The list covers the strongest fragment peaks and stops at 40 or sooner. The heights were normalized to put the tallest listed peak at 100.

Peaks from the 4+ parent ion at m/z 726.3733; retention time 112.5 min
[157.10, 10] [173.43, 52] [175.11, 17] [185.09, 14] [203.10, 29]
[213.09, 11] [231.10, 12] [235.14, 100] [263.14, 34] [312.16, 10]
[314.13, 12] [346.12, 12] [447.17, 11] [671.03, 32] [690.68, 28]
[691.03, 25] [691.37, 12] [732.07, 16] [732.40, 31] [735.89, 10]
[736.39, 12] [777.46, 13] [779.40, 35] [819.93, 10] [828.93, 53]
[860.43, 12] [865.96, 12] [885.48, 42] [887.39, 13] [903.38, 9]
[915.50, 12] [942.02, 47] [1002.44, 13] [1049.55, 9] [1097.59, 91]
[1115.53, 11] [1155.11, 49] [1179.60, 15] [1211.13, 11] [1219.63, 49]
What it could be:
#1 VYTTEDPDVLIVSYKDDATAFNGLKK 90%
Mods: none | Monoisotopic mass: 2901.4648 Da | Explained intensity: 76% | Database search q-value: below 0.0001 | Order not fixed by the main ion series: V1-Y2, P7-V9, Y14-K15, D16-T19, A20-K26
Labelled peaks:
- a2, 235.14
- y20++, 1097.59
- y15++, 828.93
- y21++, 1155.11
- y22++, 1219.63
- y17++, 942.02
- y16++, 885.48
- y14++, 779.40
- b2, 263.14
- y20+++ isotope, 732.40
- int TT, 203.10
- int TT-CO, 175.11
- y20+++, 732.07
- y11, 1179.60
- int DP-CO, 185.09
- b9-H2O, 1002.44
- y7, 777.46
- int TED, 346.12
- int TE, 231.10
- y13++ isotope, 736.39
- b10-H2O, 1115.53
- int TTED, 447.17
- int DP, 213.09
- int PDV, 312.16
- y15-H2O++, 819.93
- y13++, 735.89
- b8-H2O, 903.38

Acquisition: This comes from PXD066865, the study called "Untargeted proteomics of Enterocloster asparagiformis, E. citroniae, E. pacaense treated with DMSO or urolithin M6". Sample details: material: cell lysate; treatment: vehicle (DMSO); time: 4 h. The enzyme used for digestion was trypsin. Instrument of acquisition: Orbitrap Fusion.